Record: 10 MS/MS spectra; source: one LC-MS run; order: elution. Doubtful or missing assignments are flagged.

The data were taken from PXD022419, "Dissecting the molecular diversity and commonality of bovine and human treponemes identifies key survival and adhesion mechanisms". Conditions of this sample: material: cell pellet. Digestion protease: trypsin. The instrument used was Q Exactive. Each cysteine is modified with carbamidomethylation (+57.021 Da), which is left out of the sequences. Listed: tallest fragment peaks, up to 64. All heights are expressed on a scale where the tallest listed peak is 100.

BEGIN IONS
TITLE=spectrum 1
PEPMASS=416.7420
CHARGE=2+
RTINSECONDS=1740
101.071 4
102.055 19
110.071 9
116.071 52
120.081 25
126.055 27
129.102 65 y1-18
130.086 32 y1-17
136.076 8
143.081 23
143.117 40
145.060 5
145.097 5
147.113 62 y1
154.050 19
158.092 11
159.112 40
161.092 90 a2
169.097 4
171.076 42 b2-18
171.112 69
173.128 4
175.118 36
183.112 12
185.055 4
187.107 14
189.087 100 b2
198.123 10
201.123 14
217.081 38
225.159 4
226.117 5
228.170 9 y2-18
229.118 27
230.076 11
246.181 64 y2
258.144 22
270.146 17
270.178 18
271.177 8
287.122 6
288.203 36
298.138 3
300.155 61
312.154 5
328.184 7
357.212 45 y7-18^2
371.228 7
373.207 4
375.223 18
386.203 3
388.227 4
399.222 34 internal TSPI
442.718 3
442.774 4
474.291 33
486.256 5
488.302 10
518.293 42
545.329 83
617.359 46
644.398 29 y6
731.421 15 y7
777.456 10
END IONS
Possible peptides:
#1 TSTSPIVK, 50%
#2 something else, 50%

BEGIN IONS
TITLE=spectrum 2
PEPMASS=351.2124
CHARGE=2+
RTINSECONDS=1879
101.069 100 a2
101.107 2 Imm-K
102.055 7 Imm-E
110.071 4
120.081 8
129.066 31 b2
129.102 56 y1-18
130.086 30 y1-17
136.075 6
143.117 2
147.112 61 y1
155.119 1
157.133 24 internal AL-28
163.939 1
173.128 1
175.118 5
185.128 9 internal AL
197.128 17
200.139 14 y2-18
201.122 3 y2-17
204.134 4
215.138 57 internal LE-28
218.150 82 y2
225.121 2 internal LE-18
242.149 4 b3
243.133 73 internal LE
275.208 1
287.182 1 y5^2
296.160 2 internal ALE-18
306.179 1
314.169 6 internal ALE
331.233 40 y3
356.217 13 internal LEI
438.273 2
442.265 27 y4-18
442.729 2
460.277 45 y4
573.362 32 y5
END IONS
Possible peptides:
#1 GALEIAK, 90%
PTMs: none | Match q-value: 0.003

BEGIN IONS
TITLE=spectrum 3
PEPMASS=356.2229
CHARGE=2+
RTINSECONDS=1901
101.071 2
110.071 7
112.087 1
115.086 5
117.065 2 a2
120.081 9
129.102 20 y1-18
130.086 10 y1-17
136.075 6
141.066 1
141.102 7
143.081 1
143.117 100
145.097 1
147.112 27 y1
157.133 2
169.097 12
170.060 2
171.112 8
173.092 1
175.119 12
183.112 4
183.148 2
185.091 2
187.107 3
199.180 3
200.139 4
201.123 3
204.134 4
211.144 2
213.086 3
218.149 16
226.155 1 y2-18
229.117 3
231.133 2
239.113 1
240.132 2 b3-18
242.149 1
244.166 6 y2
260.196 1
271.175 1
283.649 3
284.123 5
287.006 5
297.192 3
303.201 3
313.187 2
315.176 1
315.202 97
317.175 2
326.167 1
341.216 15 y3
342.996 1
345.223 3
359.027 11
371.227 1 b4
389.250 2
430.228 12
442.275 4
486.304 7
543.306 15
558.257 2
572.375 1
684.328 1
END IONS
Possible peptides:
#1 GSIIPPK, 45%
#2 something else, 55%

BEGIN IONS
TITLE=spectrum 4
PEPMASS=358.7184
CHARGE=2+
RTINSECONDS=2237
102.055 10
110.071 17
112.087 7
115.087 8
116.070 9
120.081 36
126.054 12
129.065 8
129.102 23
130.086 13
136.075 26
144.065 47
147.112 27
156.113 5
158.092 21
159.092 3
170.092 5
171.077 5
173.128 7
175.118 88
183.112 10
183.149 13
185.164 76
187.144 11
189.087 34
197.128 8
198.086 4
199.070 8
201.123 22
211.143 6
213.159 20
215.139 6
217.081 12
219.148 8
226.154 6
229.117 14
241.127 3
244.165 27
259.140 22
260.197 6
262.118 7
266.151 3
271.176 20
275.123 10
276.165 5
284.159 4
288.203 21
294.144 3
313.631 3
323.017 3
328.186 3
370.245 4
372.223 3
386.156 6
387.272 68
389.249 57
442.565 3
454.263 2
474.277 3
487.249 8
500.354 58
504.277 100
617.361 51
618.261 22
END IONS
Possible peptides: unassigned

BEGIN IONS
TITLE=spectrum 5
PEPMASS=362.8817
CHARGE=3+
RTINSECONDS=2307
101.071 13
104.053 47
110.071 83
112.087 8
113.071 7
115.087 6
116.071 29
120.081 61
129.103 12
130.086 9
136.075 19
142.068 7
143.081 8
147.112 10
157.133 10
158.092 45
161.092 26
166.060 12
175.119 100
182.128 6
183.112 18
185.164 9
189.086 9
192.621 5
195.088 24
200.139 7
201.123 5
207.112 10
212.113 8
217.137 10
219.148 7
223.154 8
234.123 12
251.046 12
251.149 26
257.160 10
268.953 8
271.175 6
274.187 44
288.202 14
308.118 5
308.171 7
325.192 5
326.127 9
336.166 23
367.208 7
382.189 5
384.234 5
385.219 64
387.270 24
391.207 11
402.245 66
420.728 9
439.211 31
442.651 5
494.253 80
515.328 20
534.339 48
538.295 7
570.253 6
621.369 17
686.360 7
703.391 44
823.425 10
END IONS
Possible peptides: not identified
Seems to contain ions of: MLHGMIQVR (3+, m/z 362.20): y1 175.119, y2 274.187, b3 382.189, y3 402.245, b4 439.211, y4 515.328, b5 570.253, y6 703.391

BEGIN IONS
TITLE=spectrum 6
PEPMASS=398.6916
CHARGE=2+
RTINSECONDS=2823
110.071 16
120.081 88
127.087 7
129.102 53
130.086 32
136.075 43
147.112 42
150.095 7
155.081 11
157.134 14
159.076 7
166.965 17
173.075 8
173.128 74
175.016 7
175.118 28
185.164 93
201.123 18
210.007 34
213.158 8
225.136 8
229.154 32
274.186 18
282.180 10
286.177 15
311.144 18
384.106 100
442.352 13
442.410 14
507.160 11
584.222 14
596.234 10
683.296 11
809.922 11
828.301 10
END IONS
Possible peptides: no reliable match

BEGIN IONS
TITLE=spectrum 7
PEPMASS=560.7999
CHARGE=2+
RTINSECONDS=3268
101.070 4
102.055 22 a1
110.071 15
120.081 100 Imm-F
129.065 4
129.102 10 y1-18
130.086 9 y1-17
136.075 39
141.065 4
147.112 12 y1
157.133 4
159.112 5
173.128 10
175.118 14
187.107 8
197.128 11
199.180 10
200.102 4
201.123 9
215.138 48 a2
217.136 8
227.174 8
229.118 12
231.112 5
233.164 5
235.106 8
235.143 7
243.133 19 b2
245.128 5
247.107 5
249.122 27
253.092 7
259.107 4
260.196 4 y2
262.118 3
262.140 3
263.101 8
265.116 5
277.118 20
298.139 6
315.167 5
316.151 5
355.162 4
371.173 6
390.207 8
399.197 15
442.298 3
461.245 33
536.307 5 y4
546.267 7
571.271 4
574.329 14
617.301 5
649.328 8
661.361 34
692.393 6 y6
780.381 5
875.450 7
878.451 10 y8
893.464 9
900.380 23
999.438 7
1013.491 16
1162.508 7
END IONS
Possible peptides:
#1 ELADGVEFIK, 60%
#2 something else, 40%
Another precursor seems to contribute: VESVNFEDVSIAQSR (3+, m/z 560.61): y1 175.118, b2 229.118, b3 316.151, y3 390.207, y4 461.245, y5 574.329, y6 661.361, y8 875.450

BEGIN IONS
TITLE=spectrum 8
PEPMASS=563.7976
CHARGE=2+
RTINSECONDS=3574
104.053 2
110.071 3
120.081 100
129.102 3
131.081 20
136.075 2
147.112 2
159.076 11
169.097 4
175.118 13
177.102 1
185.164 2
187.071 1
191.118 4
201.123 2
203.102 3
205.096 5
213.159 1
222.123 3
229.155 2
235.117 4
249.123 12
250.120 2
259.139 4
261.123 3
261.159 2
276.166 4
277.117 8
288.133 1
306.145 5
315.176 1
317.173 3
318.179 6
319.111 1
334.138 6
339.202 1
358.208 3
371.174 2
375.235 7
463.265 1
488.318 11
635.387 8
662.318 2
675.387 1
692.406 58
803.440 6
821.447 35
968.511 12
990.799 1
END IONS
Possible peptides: not identified

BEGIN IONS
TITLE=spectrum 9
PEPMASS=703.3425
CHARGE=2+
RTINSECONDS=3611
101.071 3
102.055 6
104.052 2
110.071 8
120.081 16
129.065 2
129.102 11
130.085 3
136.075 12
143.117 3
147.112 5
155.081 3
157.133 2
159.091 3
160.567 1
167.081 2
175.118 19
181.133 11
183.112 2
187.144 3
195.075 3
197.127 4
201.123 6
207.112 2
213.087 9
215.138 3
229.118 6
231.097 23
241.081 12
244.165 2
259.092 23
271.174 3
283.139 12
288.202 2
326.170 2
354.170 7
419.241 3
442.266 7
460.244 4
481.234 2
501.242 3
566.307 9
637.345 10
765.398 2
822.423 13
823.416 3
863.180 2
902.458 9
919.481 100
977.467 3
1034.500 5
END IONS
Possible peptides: no confident match

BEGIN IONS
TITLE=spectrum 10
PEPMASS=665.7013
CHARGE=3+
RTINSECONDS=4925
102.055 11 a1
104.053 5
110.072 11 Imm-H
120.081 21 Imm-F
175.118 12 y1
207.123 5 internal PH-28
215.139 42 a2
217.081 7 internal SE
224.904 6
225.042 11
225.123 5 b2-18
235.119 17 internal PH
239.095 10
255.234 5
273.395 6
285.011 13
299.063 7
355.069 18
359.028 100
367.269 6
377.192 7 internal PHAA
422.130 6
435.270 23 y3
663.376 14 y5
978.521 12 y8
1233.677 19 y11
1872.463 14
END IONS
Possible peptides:
#1 ELATLPHAAISEVLDFIR, 90%
PTMs: none | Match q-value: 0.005